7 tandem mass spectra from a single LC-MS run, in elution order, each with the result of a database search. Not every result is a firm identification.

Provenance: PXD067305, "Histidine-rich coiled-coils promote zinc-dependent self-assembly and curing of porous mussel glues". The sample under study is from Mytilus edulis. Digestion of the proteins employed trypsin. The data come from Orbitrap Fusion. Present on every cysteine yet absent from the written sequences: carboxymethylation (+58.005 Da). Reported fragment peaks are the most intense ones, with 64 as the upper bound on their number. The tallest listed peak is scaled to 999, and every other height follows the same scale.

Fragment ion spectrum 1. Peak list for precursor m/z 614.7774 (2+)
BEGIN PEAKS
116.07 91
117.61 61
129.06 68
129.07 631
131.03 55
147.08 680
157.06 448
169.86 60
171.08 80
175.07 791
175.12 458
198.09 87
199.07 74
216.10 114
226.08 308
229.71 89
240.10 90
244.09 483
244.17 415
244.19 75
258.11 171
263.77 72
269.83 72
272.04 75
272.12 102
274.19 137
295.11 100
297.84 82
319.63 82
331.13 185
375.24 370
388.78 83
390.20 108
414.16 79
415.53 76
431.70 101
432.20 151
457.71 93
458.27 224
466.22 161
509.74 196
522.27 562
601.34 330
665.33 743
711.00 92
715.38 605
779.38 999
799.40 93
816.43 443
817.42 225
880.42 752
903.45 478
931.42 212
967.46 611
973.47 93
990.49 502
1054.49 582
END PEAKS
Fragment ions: y1 (175.12), y2 (274.19), y3 (375.24), y4 (522.27), y5 (665.33), y6 (779.38), y6++ (390.20), y7 (880.42), y8 (967.46), y9 (1054.49), b2 (175.07), y4-CH4SO (458.27), y5-CH4SO (601.34), y6-CH4SO (715.38), y7-CH4SO (816.43), y7-H2O++ (431.70), y7-NH3++ (432.20), y8-CH4SO (903.45), y9-CH4SO (990.49), b2-H2O (157.06), b3-H2O (244.09), b4-H2O (331.13), a2 (147.08), int(TN-H2O) (198.09), int(TN) (216.10), int(NE(+14.02)-H2O) (240.10), int(NE(+14.02)) (258.11)
Best candidate: SSSSTNE(+14.02)M(+15.99)TVR [good]
Chemical formula: C46H81N15O22S

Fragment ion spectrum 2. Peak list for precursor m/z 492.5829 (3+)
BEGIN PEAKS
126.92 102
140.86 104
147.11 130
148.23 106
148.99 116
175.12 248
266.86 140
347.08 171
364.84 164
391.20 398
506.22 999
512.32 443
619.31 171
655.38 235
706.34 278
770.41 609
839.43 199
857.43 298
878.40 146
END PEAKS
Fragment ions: y1 (175.12), y3 (391.20), y4 (506.22), y5 (619.31), y6 (706.34), b4 (512.32), b5 (655.38), b6 (770.41), b7 (857.43), b7-H2O (839.43)
Best candidate: IRELE(+14.02)DSLDSER [fair]; or IRE(+14.02)LEDSLDSER [speculative]
These differ only in where the modification sits.

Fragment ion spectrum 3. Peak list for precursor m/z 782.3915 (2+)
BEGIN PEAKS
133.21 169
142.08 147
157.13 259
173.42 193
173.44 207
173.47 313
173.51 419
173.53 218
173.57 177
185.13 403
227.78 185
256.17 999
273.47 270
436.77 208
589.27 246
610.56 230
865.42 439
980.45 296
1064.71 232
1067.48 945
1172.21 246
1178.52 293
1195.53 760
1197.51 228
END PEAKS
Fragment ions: y7 (865.42), y8 (980.45), y9 (1067.48), y10 (1195.53), b2 (185.13), b3 (256.17), y10-NH3 (1178.52), y10-H2O++ (589.27), a2 (157.13)
Best candidate: LAAIQSDYDNLNAR [good]
Chemical formula: C66H106N20O24

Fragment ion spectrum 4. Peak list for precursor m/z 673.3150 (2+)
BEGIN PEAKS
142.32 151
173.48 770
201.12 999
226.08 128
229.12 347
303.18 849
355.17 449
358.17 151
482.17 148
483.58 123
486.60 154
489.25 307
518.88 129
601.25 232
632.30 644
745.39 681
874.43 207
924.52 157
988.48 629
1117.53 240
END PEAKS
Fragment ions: y2 (303.18), y4 (489.25), y5 (632.30), y6 (745.39), y7 (874.43), y8 (988.48), y9 (1117.53), b2 (229.12), b3 (358.17), b5 (601.25), a2 (201.12)
Best candidate: DLENELE(+14.02)ADQR [good]
Chemical formula: C54H88N16O24

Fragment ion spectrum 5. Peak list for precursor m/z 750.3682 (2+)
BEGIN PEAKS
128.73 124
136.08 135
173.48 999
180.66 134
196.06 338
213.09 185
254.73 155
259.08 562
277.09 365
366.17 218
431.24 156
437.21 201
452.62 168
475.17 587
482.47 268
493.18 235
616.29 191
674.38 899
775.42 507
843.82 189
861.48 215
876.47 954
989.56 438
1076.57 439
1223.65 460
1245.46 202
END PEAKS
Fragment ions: y6 (674.38), y7 (775.42), y8 (876.47), y9 (989.56), y10 (1076.57), y11 (1223.65), b2 (277.09), b2-CH4SO (213.09), b2-H2O (259.08), b4-H2O (493.18)
Best candidate: EM(+15.99)FSLTTPE(+14.02)SSLK [fair]

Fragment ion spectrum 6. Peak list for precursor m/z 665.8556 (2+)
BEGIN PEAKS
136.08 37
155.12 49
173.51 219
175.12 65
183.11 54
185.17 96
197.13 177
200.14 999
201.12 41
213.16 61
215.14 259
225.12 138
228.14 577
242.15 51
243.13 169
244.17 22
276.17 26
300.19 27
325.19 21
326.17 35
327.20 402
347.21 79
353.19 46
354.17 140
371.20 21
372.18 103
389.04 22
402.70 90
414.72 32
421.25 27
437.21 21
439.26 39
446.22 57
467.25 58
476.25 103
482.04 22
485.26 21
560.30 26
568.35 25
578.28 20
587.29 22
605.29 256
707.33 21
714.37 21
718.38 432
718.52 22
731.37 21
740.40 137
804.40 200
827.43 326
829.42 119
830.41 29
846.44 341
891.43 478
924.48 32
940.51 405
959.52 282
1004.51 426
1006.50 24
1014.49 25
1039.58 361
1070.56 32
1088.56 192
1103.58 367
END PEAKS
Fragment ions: y1 (175.12), y4 (560.30), y6 (804.40), y6++ (402.70), y7 (891.43), y7++ (446.22), y8 (1004.51), y9 (1103.58), b2 (228.14), b3 (327.20), y6-CH4SO (740.40), y7-CH4SO (827.43), y7-H2O++ (437.21), y8-CH4SO (940.51), y9-CH4SO (1039.58), a2 (200.14), int(IS-H2O) (183.11), int(IV-CO) (185.17), int(IS) (201.12), int(IV) (213.16), int(EL-CO) (215.14), int(EL-H2O) (225.12), int(EL) (243.13), int(VIS) (300.19)
Best candidate: NIVISPM(+15.99)E(+14.02)ELR [tentative]; or NIVISPM(+15.99)EE(+14.02)LR [tentative]
These differ only in where the modification sits.

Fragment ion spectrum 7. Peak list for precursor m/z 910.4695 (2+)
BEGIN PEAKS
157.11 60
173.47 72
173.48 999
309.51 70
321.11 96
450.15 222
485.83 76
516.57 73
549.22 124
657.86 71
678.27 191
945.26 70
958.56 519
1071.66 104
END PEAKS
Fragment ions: y9 (958.56), y10 (1071.66), b2 (321.11), b3 (450.15), b4 (549.22), b5 (678.27)
Best candidate: (+27.99)-EYEVEAIPTQITTGLK [tentative]